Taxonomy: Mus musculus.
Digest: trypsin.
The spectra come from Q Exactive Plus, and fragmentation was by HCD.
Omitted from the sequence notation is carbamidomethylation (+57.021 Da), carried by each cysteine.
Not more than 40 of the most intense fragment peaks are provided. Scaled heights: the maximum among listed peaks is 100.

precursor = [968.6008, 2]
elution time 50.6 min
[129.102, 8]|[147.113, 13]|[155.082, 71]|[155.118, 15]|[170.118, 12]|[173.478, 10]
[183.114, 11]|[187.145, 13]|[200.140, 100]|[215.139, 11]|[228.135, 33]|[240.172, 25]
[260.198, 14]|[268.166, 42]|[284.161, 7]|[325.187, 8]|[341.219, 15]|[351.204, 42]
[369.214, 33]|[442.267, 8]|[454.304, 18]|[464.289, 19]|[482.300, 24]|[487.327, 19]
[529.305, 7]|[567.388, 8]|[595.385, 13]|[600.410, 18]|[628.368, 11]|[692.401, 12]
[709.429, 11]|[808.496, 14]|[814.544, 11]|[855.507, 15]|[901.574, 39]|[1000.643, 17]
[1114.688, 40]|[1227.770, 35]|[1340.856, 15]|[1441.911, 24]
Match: NIPGITLLNVSK(+86.04)LNILK
Confidence: probable, 90%
PTMs: hydroxyisobutyrylation on K12
Calculated monoisotopic mass: 1935.1768 Da
Share of listed intensity explained: 77%
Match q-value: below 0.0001
Protein: Large ribosomal subunit protein uL4 (Rpl4, Q9D8E6)
Position in protein: 223-239
Precursor neutral mass: 1935.187 Da
Residues whose order the peaks leave open: N1-I2, G4-I5, N14-I15
Ion assignments:
129.102: y1-H2O
147.113: y1
155.082: PG internal
187.145: IT-CO internal
200.140: a2
215.139: IT internal
228.135: b2
260.198: y2
268.166: IPG internal
325.187: b3
341.219: LLN internal
369.214: PGIT internal
442.267: K(+86.04)LN internal
454.304: LNIL internal
482.300: PGITL internal
487.327: y4
595.385: PGITLL internal
600.410: y5
692.401: b7-NH3
709.429: b7
814.544: y6
901.574: y7
1000.643: y8
1114.688: y9
1227.770: y10
1340.856: y11
1441.911: y12